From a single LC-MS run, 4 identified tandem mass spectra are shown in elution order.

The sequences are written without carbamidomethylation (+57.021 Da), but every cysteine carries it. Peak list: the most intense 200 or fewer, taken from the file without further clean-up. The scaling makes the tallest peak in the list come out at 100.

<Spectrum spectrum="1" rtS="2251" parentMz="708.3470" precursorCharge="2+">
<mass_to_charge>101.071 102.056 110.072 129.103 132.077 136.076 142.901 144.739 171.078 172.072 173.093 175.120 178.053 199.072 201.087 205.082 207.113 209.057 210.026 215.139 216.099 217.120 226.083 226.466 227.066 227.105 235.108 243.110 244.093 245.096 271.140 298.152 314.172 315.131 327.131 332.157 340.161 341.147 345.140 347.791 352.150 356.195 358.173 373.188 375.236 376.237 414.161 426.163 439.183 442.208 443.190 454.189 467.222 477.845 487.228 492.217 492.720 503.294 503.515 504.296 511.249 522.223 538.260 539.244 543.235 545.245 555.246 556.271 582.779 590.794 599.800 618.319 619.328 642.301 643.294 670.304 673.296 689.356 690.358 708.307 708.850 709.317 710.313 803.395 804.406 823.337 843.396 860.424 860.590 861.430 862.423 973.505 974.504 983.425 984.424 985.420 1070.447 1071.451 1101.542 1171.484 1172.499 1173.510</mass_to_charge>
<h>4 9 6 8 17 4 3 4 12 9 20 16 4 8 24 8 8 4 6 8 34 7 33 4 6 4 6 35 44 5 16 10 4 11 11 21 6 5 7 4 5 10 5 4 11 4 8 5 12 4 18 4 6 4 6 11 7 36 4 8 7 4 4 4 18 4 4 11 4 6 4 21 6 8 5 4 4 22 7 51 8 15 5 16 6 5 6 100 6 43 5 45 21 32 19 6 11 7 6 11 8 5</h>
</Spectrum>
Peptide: AENQLGNADGASLR (confidence 99%)
Precursor mass error: -0.4 ppm
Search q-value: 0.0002
Peak identities: 175.12 -> y1; 375.24 -> y3; 503.29 -> y5; 618.32 -> y6; 689.36 -> y7; 803.40 -> y8; 860.42 -> y9; 973.51 -> y10; 201.09 -> b2; 315.13 -> b3; 443.19 -> b4; 556.27 -> b5; 843.40 -> y9-NH3; 599.80 -> y12-NH3 2+; 426.16 -> b4-NH3; 538.26 -> b5-H2O; 539.24 -> b5-NH3; 173.09 -> a2; 216.10 -> internal GAS; 243.11 -> internal GNA; 244.09 -> internal ADG; 356.20 -> internal NQL; 101.07 -> Imm-Q; 102.06 -> Imm-E; 245.10 -> internal ADG iso1; 376.24 -> y3 iso1; 504.30 -> y5 iso1; 619.33 -> y6 iso1; 690.36 -> y7 iso1; 861.43 -> y9 iso1; 974.50 -> y10 iso1

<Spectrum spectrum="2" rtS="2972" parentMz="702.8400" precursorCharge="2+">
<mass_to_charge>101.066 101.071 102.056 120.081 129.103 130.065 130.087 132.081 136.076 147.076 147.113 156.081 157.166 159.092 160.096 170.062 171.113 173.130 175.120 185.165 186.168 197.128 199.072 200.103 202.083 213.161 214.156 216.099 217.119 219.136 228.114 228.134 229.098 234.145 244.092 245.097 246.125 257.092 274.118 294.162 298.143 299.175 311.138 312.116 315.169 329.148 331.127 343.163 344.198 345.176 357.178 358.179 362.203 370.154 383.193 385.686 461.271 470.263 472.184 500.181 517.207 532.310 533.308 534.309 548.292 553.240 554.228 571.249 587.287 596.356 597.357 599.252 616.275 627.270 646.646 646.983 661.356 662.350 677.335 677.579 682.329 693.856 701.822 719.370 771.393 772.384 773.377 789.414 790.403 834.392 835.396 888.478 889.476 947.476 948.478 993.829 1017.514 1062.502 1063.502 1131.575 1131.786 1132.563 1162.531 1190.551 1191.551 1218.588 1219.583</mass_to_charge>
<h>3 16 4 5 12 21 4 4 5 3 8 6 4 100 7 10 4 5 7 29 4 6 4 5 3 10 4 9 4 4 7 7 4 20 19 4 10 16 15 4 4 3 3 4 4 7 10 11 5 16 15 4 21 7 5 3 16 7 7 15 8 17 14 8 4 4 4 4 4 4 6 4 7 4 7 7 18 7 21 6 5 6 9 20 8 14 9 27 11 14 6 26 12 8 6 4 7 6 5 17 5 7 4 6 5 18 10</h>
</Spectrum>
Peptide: WSNEVQEAVQSK (confidence 99%)
Precursor mass error: -1.9 ppm
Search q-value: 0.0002
From protein: Coatomer subunit gamma (AXG93_2839s1150, A0A176VDS9)
Location: 181-192
Protein's organism: Marchantia polymorpha
Peak identities: 147.11 -> y1; 234.15 -> y2; 362.20 -> y3; 461.27 -> y4; 532.31 -> y5; 661.36 -> y6; 789.41 -> y7; 888.48 -> y8; 1017.51 -> y9; 1131.58 -> y10; 1218.59 -> y11; 274.12 -> b2; 517.21 -> b4; 616.28 -> b5; 129.10 -> y1-H2O; 130.09 -> y1-NH3; 217.12 -> y2-NH3; 344.20 -> y3-H2O; 345.18 -> y3-NH3; 771.39 -> y7-H2O; 772.38 -> y7-NH3; 370.15 -> b3-H2O; 500.18 -> b4-NH3; 599.25 -> b5-NH3; 246.13 -> a2; 171.11 -> internal AV; 202.08 -> internal SN; 216.10 -> internal QS; 228.13 -> internal VQ; 244.09 -> internal NE; 311.14 -> internal QEA-H2O; 315.17 -> internal VQS; 329.15 -> internal QEA; 331.13 -> internal SNE; 343.16 -> internal NEV; 357.18 -> internal EVQ; 101.07 -> Imm-Q; 102.06 -> Imm-E; 159.09 -> Imm-W; 160.10 -> Imm-W iso1; 245.10 -> internal NE iso1; 358.18 -> internal EVQ iso1; 889.48 -> y8 iso1; 1219.58 -> y11 iso1

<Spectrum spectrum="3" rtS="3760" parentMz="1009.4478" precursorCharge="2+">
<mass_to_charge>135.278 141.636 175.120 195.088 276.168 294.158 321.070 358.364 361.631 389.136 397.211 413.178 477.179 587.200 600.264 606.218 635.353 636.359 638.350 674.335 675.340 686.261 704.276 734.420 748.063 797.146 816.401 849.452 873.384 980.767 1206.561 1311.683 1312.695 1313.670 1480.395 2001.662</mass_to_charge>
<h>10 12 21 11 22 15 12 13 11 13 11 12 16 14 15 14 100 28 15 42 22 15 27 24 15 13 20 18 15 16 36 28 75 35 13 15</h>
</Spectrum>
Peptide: M(ox)SGNASTFGGQDDVPYVTR (confidence 90%)
Precursor mass error: -1.8 ppm
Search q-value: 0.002
From protein: J domain-containing protein (AXG93_2189s1230, A0A176WQV3)
Location: 83-101
Protein's organism: Marchantia polymorpha
Peak identities: 175.12 -> y1; 276.17 -> y2; 635.35 -> y5; 734.42 -> y6; 849.45 -> y7; 477.18 -> b5; 413.18 -> b5-CH4SO; 636.36 -> y5 iso1

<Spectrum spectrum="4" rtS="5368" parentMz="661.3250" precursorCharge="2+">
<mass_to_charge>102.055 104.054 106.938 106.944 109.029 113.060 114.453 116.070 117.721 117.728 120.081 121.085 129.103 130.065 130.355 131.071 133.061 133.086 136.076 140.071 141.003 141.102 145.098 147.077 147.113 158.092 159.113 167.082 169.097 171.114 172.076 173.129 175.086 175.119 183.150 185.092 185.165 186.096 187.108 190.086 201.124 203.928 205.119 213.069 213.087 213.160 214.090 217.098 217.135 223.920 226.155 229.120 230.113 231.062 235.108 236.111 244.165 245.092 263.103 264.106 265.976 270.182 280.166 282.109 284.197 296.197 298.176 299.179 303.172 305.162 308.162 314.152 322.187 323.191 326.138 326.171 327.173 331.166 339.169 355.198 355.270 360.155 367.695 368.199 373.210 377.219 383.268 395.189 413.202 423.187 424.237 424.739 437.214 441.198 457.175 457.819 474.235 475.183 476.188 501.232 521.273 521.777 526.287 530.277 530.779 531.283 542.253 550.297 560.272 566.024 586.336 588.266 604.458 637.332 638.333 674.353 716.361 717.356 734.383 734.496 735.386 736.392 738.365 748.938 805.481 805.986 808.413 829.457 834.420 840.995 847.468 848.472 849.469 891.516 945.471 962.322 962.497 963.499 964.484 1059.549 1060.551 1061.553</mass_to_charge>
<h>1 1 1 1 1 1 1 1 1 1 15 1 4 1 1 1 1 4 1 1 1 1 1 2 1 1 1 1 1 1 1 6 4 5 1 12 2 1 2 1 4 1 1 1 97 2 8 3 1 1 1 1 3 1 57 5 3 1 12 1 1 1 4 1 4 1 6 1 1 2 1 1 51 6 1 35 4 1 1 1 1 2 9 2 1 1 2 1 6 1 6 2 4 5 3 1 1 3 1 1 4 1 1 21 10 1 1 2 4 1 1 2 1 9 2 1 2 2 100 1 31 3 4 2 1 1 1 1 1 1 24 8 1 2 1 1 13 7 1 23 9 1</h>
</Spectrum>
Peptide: DFPDLPSLDFR (confidence 99%)
Precursor mass error: +0.3 ppm
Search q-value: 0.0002
Peak identities: 175.12 -> y1; 322.19 -> y2; 437.21 -> y3; 550.30 -> y4; 637.33 -> y5; 734.38 -> y6; 367.70 -> y6 2+; 847.47 -> y7; 424.24 -> y7 2+; 962.50 -> y8; 1059.55 -> y9; 530.28 -> y9 2+; 263.10 -> b2; 360.16 -> b3; 475.18 -> b4; 588.27 -> b5; 158.09 -> y1-NH3; 305.16 -> y2-NH3; 829.46 -> y7-H2O; 945.47 -> y8-NH3; 521.27 -> y9-H2O 2+; 245.09 -> b2-H2O; 457.18 -> b4-H2O; 235.11 -> a2; 560.27 -> a5; 167.08 -> internal PS-H2O; 173.13 -> internal SL-CO; 185.09 -> internal PS; 201.12 -> internal SL; 213.09 -> internal PD; 229.12 -> internal DL; 280.17 -> internal LPS-H2O; 298.18 -> internal LPS; 326.17 -> internal PDL; 413.20 -> internal DLPS; 120.08 -> Imm-F; 121.09 -> Imm-F iso1; 186.10 -> internal PS iso1; 214.09 -> internal PD iso1; 236.11 -> a2 iso1; 264.11 -> b2 iso1; 299.18 -> internal LPS iso1; 323.19 -> y2 iso1; 327.17 -> internal PDL iso1; 368.20 -> y6 2+ iso1; 424.74 -> y7 2+ iso1; 476.19 -> b4 iso1; 521.78 -> y9-H2O 2+ iso1; 530.78 -> y9 2+ iso1; 531.28 -> y9 2+ iso2; 638.33 -> y5 iso1; 735.39 -> y6 iso1; 736.39 -> y6 iso2; 848.47 -> y7 iso1; 849.47 -> y7 iso2; 963.50 -> y8 iso1; 1060.55 -> y9 iso1; 1061.55 -> y9 iso2

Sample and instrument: Organism of origin: Marchantia polymorpha. The study sets up miniTurbo-based proximity biotin labelling in the liverwort Marchantia polymorpha, using the plasma membrane SNARE proteins MpSYP12A and MpSYP13B as baits. Streptavidin pulldowns are compared with a Myc co-immunoprecipitation approach to identify candidate interactors of each SNARE. Enzymatic digestion was performed using trypsin. Peptides were fragmented with HCD and the spectra were recorded on Q Exactive.